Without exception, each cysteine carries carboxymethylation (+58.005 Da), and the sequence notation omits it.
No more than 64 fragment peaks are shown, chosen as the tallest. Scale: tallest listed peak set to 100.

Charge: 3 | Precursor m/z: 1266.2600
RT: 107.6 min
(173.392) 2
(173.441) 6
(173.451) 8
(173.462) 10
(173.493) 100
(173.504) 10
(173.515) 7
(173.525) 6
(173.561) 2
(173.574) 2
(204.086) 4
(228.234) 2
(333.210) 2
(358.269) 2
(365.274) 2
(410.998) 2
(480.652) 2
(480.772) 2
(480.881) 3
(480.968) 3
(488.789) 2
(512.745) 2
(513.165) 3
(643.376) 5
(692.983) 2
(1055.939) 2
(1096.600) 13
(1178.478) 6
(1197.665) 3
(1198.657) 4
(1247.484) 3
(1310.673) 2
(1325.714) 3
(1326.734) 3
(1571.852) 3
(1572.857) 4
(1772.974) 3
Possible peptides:
1) GSETSHCFTGLSPDNDYGVTVFVQTPNLEGPGVSVK (uncertain, 60%)
2) something unlisted (uncertain, 40%)
Peak annotations: y3 at 333.210, y7 at 643.376, y11 at 1096.600, y12 at 1197.665, y13 at 1325.714, y15 at 1571.852, b11 at 1178.478, b12-H2O at 1247.484, y15 iso1 at 1572.857

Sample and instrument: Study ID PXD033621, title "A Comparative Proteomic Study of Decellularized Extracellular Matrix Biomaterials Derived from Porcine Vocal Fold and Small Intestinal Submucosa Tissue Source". Species sampled: Sus scrofa. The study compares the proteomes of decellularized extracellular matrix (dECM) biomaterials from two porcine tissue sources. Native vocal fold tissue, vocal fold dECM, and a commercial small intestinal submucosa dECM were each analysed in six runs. Experimental condition: material: vocal fold; treatment: decellularized. The digestion used trypsin. Which instrument? Orbitrap Fusion.